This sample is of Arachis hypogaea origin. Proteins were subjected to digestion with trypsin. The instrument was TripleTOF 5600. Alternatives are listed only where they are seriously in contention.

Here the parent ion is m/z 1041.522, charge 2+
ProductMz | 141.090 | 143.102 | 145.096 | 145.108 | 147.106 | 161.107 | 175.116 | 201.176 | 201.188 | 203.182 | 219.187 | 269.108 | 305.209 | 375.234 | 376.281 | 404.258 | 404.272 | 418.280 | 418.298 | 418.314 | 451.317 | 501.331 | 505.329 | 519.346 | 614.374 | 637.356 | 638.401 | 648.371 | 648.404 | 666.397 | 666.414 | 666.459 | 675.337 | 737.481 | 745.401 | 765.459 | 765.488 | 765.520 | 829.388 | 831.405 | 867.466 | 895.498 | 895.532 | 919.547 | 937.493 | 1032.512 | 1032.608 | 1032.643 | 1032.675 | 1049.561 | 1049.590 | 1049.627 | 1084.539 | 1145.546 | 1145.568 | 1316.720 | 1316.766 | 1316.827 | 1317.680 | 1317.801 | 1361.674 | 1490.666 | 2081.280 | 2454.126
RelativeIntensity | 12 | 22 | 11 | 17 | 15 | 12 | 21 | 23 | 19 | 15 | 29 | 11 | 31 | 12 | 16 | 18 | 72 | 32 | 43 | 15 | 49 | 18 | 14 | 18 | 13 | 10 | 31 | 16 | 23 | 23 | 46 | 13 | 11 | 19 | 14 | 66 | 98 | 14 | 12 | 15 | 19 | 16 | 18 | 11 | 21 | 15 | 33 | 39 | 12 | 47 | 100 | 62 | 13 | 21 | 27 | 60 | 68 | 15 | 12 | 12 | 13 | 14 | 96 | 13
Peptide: [iTRAQ8plex]-VTSETDFMTEYVVTR 0.90
PTMs: an iTRAQ 8-plex tag on the N-terminus | Elemental formula: C84[13C]7H144N21[15N]O31S | Matched intensity: 11% | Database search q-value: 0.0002 | Observed mass: 2081.029 Da
Fragment matches:
mz,ion
175.116,y1
375.234,y3
376.281,a1
505.329,b2
637.356,y5
867.466,y7
937.493,b6
1032.512,prec-H2O++
1084.539,b7
1145.568,y9
1490.666,y12